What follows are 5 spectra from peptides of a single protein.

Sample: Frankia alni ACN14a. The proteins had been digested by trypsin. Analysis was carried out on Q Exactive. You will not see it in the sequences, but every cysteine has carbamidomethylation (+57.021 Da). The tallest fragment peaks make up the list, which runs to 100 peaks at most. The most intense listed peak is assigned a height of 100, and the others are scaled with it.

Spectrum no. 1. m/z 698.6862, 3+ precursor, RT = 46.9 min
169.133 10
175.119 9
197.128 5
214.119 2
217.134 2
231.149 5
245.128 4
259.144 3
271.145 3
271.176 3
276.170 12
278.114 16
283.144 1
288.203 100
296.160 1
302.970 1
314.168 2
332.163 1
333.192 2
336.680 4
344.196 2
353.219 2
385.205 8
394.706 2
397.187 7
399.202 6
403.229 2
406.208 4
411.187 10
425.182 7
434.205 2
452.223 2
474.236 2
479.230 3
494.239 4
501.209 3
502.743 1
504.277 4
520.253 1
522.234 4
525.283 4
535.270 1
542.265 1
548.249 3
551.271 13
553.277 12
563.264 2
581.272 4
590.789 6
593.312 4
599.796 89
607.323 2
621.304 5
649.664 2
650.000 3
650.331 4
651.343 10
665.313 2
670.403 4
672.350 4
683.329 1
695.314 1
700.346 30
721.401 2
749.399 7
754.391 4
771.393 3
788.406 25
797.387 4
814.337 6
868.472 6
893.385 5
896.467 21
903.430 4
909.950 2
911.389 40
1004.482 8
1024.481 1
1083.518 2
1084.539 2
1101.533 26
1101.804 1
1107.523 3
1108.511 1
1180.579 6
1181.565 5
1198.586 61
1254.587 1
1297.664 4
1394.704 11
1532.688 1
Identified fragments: 175.119 -> y(1) +R, 288.203 -> y(2) +L, 403.229 -> y(3) +D, 504.277 -> y(4) +T, 651.343 -> y(5) +F, 788.406 -> y(6) +H, 394.706 -> y(6)^2, 903.430 -> y(7) +D, 452.223 -> y(7)^2, 1004.482 -> y(8) +T, 502.743 -> y(8)^2, 1101.533 -> y(9) +P, 551.271 -> y(9)^2, 1198.586 -> y(10) +P, 599.796 -> y(10)^2, 1297.664 -> y(11) +V, 1394.704 -> y(12) +P, 771.393 -> y(13)^2 +F, 909.950 -> y(16)^2 +GGY, 649.664 -> y(17)^3 +K, 276.170 -> b(2) +FK, 333.192 -> b(3) +G, 553.277 -> b(5) +GY, 700.346 -> b(6) +F, 399.202 -> b(7)^2 +P, 896.467 -> b(8) +V, 271.176 -> y(2)-17, 1083.518 -> y(9)-18, 542.265 -> y(9)-18^2, 1180.579 -> y(10)-18, 1181.565 -> y(10)-17, 590.789 -> y(10)-18^2, 259.144 -> b(2)-17, 535.270 -> b(5)-18, 525.283 -> a(5), 672.350 -> a(6), 868.472 -> a(8), 169.133 -> int PV-28, 197.128 -> int PV, 217.134 -> int FP-28, 245.128 -> int FP, 278.114 -> int GGY, 296.160 -> int PPT, 344.196 -> int FPV, 406.208 -> int KGGY, 411.187 -> int PPTD, 425.182 -> int GGYF, 501.209 -> int TDHF, 548.249 -> int PPTDH, 695.314 -> int PPTDHF, 650.000 -> y(17)^3+i, 650.331 -> y(17)^3+2i
First choice: FKGGYFPVPPTDHFTDLR (confidence 0.99)

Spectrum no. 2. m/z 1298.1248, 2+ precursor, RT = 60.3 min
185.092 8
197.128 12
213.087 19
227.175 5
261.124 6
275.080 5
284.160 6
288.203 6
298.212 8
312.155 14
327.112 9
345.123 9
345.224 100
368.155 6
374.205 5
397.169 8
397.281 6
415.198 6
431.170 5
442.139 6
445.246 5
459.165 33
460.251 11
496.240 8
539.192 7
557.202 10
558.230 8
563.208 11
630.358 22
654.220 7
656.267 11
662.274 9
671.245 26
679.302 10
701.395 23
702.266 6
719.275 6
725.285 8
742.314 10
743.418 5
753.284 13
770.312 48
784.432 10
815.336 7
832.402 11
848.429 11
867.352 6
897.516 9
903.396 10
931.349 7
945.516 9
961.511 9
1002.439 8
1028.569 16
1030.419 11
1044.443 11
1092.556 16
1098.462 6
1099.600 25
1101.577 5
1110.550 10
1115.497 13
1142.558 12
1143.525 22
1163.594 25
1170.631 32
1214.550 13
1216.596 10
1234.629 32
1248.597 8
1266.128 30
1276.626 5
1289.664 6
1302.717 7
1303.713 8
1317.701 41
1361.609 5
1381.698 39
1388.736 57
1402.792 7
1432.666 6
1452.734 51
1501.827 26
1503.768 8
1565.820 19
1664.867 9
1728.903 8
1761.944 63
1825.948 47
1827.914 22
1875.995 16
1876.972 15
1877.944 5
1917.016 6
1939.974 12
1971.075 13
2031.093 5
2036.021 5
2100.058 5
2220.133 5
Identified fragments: 288.203 -> y(2) +IR, 345.224 -> y(3) +G, 460.251 -> y(4) +D, 630.358 -> y(6) +GL, 701.395 -> y(7) +A, 848.429 -> y(8) +M[Oxidation], 961.511 -> y(9) +L, 1092.556 -> y(10) +M, 1163.594 -> y(11) +A, 1234.629 -> y(12) +A, 1381.698 -> y(13) +F, 1452.734 -> y(14) +A, 1565.820 -> y(15) +L, 1825.948 -> y(17) +PY, 1939.974 -> y(18) +N, 1142.558 -> y(21)^2 +PSC, 1248.597 -> y(23)^2 +PD, 197.128 -> b(2) +VP, 312.155 -> b(3) +D, 496.240 -> b(5) +PS, 656.267 -> b(6) +C, 770.312 -> b(7) +N, 1030.419 -> b(9) +PY, 1143.525 -> b(10) +L, 1214.550 -> b(11) +A, 1361.609 -> b(12) +F, 1432.666 -> b(13) +A, 784.432 -> y(8)-64, 897.516 -> y(9)-64, 1099.600 -> y(11)-64, 1170.631 -> y(12)-64, 1317.701 -> y(13)-64, 1388.736 -> y(14)-64, 1501.827 -> y(15)-64, 1761.944 -> y(17)-64, 2036.021 -> y(19)-64, 1110.550 -> y(21)-64^2, 1216.596 -> y(23)-64^2, 753.284 -> b(7)-17, 284.160 -> a(3), 742.314 -> a(7), 1002.439 -> a(9), 1266.128 -> prec-64^2, 185.092 -> int PS, 213.087 -> int PD, 261.124 -> int PY, 275.080 -> int CN, 327.112 -> int PSC-18, 345.123 -> int PSC, 374.205 -> int PYL, 397.169 -> int PDPS, 445.246 -> int PYLA, 459.165 -> int PSCN, 557.202 -> int PDPSC, 671.245 -> int PDPSCN
First choice: VPDPSCNPYLAFAAMLM[Oxidation]AGLDGIR (confidence 0.95)

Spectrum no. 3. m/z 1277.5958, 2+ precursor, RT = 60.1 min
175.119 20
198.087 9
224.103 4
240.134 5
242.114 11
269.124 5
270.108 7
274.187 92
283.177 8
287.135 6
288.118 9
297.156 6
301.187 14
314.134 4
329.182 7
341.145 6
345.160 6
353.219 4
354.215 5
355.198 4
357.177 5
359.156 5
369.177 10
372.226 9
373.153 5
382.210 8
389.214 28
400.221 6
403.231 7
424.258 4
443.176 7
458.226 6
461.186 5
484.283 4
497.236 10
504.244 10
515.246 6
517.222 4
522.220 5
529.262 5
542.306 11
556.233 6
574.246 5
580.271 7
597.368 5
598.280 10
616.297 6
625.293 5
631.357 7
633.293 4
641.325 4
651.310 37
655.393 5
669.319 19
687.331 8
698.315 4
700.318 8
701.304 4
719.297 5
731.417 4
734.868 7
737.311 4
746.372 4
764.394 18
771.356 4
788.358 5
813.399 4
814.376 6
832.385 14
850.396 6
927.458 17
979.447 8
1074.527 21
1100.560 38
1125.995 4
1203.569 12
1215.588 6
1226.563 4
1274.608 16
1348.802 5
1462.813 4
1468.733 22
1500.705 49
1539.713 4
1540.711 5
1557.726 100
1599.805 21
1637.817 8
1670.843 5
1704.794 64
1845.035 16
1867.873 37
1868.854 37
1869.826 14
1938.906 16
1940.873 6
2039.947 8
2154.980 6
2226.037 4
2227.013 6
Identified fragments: 175.119 -> y(1) +R, 274.187 -> y(2) +V, 389.214 -> y(3) +D, 504.244 -> y(4) +D, 651.310 -> y(5) +F, 764.394 -> y(6) +I, 927.458 -> y(7) +Y, 1074.527 -> y(8) +F, 1203.569 -> y(9) +E, 1274.608 -> y(10) +A, 1500.705 -> y(12) +PE, 1557.726 -> y(13) +G, 1704.794 -> y(14) +F, 1867.873 -> y(15) +Y, 1938.906 -> y(16) +A, 2039.947 -> y(17) +T, 2154.980 -> y(18) +D, 329.182 -> b(4), 400.221 -> b(5) +A, 515.246 -> b(6) +D, 616.297 -> b(7) +T, 687.331 -> b(8) +A, 850.396 -> b(9) +Y, 633.293 -> y(5)-18, 1539.713 -> y(13)-18, 1540.711 -> y(13)-17, 198.087 -> b(3)-18, 382.210 -> b(5)-18, 497.236 -> b(6)-18, 598.280 -> b(7)-18, 669.319 -> b(8)-18, 832.385 -> b(9)-18, 979.447 -> b(10)-18, 301.187 -> a(4), 372.226 -> a(5), 270.108 -> int ADT-18, 288.118 -> int ADT, 357.177 -> int GIAD, 359.156 -> int ADTA, 737.311 -> int PEAEFY
First choice: GTGIADTAYFGPEAEFYIFDDVR (confidence 0.99)

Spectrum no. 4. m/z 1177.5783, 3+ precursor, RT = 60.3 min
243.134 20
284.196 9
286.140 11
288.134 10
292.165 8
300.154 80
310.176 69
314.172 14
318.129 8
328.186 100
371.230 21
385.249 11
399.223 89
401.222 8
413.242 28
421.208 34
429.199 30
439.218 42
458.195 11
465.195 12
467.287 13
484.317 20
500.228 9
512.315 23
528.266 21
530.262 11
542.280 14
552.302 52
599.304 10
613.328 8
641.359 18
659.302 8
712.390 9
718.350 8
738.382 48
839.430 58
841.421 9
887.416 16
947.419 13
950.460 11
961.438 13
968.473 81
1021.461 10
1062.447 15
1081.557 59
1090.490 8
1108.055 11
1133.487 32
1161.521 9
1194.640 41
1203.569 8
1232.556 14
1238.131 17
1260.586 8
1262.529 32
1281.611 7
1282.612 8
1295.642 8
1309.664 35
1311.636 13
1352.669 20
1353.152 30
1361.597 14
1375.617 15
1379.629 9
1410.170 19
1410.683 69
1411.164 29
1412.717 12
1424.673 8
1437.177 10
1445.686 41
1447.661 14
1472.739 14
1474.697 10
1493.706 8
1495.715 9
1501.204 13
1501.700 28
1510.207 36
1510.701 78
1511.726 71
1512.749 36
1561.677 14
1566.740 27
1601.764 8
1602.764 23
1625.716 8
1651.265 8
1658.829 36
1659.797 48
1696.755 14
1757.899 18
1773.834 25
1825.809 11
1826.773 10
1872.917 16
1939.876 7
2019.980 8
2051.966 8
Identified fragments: 310.176 -> y(2) +YK, 439.218 -> y(3) +E, 552.302 -> y(4) +L, 738.382 -> y(5) +W, 839.430 -> y(6) +T, 968.473 -> y(7) +E, 1081.557 -> y(8) +I, 1194.640 -> y(9) +L, 1309.664 -> y(10) +D, 1757.899 -> y(14), 1108.055 -> y(18)^2, 1238.131 -> y(20)^2 +FL, 1295.642 -> y(21)^2 +D, 1352.669 -> y(22)^2 +N, 1410.170 -> y(23)^2 +D, 1445.686 -> y(24)^2 +A, 1510.207 -> y(25)^2 +E, 1566.740 -> y(26)^2 +L, 1659.797 -> y(28)^2 +DA, 328.186 -> b(3) +VLD, 399.223 -> b(4) +A, 512.315 -> b(5) +L, 641.359 -> b(6) +E, 712.390 -> b(7) +A, 1203.569 -> b(11), 1472.739 -> b(13) +LR, 1601.764 -> b(14) +E, 1658.829 -> b(15) +G, 1773.834 -> b(16) +D, 887.416 -> b(16)^2, 1872.917 -> b(17) +V, 2019.980 -> b(18) +F, 292.165 -> y(2)-18, 421.208 -> y(3)-18, 950.460 -> y(7)-18, 1437.177 -> y(24)-17^2, 1501.204 -> y(25)-18^2, 1501.700 -> y(25)-17^2, 1651.265 -> y(28)-17^2, 1602.764 -> b(28)-17^2, 371.230 -> a(4), 243.134 -> int LE, 288.134 -> int TW, 300.154 -> int LDA, 314.172 -> int ALE, 318.129 -> int TTD, 401.222 -> int TWL, 413.242 -> int LDAL, 429.199 -> int DALE, 465.195 -> int FTTD, 530.262 -> int IETW, 1510.701 -> y(25)^2+i
First choice: VLDALEADNDFLREGDVFTTDLIETWLEYK (confidence 0.99)

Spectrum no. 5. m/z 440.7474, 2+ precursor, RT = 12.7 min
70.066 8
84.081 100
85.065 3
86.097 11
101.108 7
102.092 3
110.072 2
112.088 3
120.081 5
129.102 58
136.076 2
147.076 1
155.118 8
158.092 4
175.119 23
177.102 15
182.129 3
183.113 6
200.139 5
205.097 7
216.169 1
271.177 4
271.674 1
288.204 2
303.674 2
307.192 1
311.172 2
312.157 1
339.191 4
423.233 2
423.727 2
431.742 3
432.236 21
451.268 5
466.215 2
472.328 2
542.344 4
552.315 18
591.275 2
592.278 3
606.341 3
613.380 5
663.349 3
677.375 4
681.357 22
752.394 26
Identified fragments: 175.119 -> y(1) +R, 288.204 -> y(2) +L, 451.268 -> y(3) +Y, 552.315 -> y(4) +T, 681.357 -> y(5) +E, 752.394 -> y(6) +A, 200.139 -> b(2) +KA, 158.092 -> y(1)-17, 271.177 -> y(2)-17, 663.349 -> y(5)-18, 182.129 -> b(2)-18, 183.113 -> b(2)-17, 311.172 -> b(3)-18, 312.157 -> b(3)-17, 101.108 -> a(1), 431.742 -> prec-18^2, 432.236 -> prec-17^2, 84.081 -> imm(K-17), 86.097 -> imm(L/I), 112.088 -> imm(R-17), 136.076 -> imm(Y)
First choice: KAETYLR (confidence 0.99)

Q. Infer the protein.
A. Glutamine synthetase (glnA, Q0RFE4).

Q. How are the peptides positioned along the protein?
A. KAETYLR (113-119), GTGIADTAYFGPEAEFYIFDDVR (120-142), FKGGYFPVPPTDHFTDLR (178-195), VPDPSCNPYLAFAAMLMAGLDGIR (365-388), VLDALEADNDFLREGDVFTTDLIETWLEYK (422-451).

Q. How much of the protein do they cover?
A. A total of 102 of 474 residues (22%).